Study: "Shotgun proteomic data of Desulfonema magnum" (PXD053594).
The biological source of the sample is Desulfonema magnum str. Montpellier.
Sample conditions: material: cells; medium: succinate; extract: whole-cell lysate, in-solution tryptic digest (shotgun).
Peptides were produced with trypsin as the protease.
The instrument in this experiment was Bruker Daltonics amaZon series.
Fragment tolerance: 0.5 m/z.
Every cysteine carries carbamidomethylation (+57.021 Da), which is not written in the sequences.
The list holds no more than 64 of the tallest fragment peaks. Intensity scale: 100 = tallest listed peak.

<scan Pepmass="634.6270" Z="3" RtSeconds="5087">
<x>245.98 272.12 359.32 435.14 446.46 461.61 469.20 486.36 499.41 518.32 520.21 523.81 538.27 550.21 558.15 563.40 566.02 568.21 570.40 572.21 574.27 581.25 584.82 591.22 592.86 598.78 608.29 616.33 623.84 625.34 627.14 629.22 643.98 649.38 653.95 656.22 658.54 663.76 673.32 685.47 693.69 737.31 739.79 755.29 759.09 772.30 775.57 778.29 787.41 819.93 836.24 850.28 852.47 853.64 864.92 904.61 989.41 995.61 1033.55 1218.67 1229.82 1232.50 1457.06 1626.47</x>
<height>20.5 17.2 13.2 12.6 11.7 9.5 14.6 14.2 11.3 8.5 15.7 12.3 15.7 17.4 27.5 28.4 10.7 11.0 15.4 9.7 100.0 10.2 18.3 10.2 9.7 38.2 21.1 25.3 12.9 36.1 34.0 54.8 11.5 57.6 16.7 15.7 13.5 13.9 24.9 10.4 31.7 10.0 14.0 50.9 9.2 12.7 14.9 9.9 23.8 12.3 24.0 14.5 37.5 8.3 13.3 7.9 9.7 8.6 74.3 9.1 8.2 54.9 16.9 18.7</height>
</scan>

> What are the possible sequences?
FKFDGCPNCCVASIAR - 99%

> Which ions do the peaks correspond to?
y2	245.98
y3	359.32
y4	446.46
y6	616.33
y8 2+	469.20
y10 2+	574.27
y14	1626.47
b4	538.27
b6	755.29
b7	852.47
b10 2+	643.98
b11 2+	693.69
b13 2+	772.30
b4-H2O	520.21
b6-H2O	737.31
b14-H2O 2+	819.93
b7 M+1	853.64